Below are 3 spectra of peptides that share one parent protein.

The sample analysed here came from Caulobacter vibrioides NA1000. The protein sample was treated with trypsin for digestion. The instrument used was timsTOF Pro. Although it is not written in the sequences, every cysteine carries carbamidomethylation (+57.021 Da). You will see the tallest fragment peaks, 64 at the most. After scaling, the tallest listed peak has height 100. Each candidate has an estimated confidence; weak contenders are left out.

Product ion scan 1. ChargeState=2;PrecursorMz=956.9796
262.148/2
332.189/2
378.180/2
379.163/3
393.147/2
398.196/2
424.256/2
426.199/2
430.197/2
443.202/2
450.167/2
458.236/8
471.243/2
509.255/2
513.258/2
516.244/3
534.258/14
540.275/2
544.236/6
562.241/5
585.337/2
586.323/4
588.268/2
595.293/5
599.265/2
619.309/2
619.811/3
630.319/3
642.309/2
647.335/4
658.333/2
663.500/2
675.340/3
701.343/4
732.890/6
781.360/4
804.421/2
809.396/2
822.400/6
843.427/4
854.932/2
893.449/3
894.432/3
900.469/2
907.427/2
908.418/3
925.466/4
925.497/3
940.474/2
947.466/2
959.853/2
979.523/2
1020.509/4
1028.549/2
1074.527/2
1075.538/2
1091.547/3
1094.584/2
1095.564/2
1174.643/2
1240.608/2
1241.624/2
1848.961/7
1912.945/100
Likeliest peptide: GFEDLLFALSSM[Oxidation]KPADR
Est. probability: 99%
Alternatives: n/a
Peaks accounted for:
262.148/2 none
332.189/2 none
378.180/2 none
379.163/3 none
393.147/2 none
398.196/2 none
424.256/2 none
426.199/2 none
430.197/2 none
443.202/2 none
450.167/2 none
458.236/8 y4
471.243/2 internal EDLL
509.255/2 none
513.258/2 none
516.244/3 none
534.258/14 a5
540.275/2 none
544.236/6 b5-H2O
562.241/5 b5
585.337/2 none
586.323/4 y5
588.268/2 none
595.293/5 none
599.265/2 none
619.309/2 none
619.811/3 y11 2+
630.319/3 none
642.309/2 none
647.335/4 a6
658.333/2 none
663.500/2 none
675.340/3 b6
701.343/4 none
732.890/6 y13 2+
781.360/4 none
804.421/2 none
809.396/2 none
822.400/6 b7
843.427/4 y8-CH4SO
854.932/2 y15 2+
893.449/3 b8
894.432/3 none
900.469/2 none
907.427/2 y8
908.418/3 none
925.466/4 none
925.497/3 none
940.474/2 none
947.466/2 none
959.853/2 none
979.523/2 none
1020.509/4 y9
1028.549/2 none
1074.527/2 y10-NH3
1075.538/2 b10-H2O
1091.547/3 y10
1094.584/2 none
1095.564/2 none
1174.643/2 none
1240.608/2 none
1241.624/2 none
1848.961/7 none
1912.945/100 precursor

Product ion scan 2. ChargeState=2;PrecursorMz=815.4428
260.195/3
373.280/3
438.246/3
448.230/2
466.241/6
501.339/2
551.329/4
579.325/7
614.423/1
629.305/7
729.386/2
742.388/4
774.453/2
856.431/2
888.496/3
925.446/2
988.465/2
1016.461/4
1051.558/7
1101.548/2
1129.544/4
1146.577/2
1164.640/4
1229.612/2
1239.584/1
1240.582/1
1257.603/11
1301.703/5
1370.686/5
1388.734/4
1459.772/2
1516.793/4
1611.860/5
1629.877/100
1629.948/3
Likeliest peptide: IGASHLYNCLQLLK
Est. probability: 99%
Alternatives: n/a
Peaks accounted for:
260.195/3 y2
373.280/3 y3
438.246/3 a5
448.230/2 b5-H2O
466.241/6 b5
501.339/2 y4
551.329/4 a6
579.325/7 b6
614.423/1 y5
629.305/7 b11 2+
729.386/2 none
742.388/4 b7
774.453/2 y6
856.431/2 b8
888.496/3 y7
925.446/2 none
988.465/2 a9
1016.461/4 b9
1051.558/7 y8
1101.548/2 a10
1129.544/4 b10
1146.577/2 none
1164.640/4 y9
1229.612/2 a11
1239.584/1 b11-H2O
1240.582/1 b11-NH3
1257.603/11 b11
1301.703/5 y10
1370.686/5 b12
1388.734/4 y11
1459.772/2 y12
1516.793/4 y13
1611.860/5 none
1629.877/100 precursor
1629.948/3 none

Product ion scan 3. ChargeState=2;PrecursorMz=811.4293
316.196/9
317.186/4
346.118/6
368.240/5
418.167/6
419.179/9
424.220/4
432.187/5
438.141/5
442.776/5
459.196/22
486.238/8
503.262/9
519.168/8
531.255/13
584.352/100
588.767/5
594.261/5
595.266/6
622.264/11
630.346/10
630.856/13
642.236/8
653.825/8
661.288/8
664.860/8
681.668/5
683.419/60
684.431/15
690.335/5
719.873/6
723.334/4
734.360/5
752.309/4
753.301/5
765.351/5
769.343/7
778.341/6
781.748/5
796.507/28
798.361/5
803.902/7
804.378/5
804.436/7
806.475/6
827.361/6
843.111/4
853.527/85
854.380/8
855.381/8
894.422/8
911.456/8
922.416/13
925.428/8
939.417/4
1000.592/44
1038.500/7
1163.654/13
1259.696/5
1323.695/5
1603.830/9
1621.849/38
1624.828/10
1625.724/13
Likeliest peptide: LANCYFGIVPNVVR
Est. probability: 99%
Alternatives: n/a
Peaks accounted for:
316.196/9 none
317.186/4 none
346.118/6 internal ANC
368.240/5 none
418.167/6 none
419.179/9 none
424.220/4 none
432.187/5 none
438.141/5 internal NCY
442.776/5 none
459.196/22 b4
486.238/8 none
503.262/9 none
519.168/8 none
531.255/13 none
584.352/100 y5
588.767/5 none
594.261/5 none
595.266/6 none
622.264/11 b5
630.346/10 none
630.856/13 none
642.236/8 none
653.825/8 y11-NH3 2+
661.288/8 none
664.860/8 none
681.668/5 none
683.419/60 y6
684.431/15 none
690.335/5 none
719.873/6 none
723.334/4 none
734.360/5 none
752.309/4 b6-NH3
753.301/5 none
765.351/5 none
769.343/7 b6
778.341/6 none
781.748/5 none
796.507/28 y7
798.361/5 none
803.902/7 none
804.378/5 none
804.436/7 none
806.475/6 none
827.361/6 none
843.111/4 none
853.527/85 y8
854.380/8 none
855.381/8 none
894.422/8 none
911.456/8 none
922.416/13 b8-NH3
925.428/8 none
939.417/4 none
1000.592/44 y9
1038.500/7 b9
1163.654/13 y10
1259.696/5 none
1323.695/5 y11
1603.830/9 none
1621.849/38 precursor
1624.828/10 none
1625.724/13 none

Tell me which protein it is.
Glycosyltransferase (CCNA_00466, A0A0H3C5G9).

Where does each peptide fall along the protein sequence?
LANCYFGIVPNVVR (195-208), GFEDLLFALSSMKPADR (245-261), IGASHLYNCLQLLK (399-412).

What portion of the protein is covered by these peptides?
11% coverage, from 45 of 414 residues.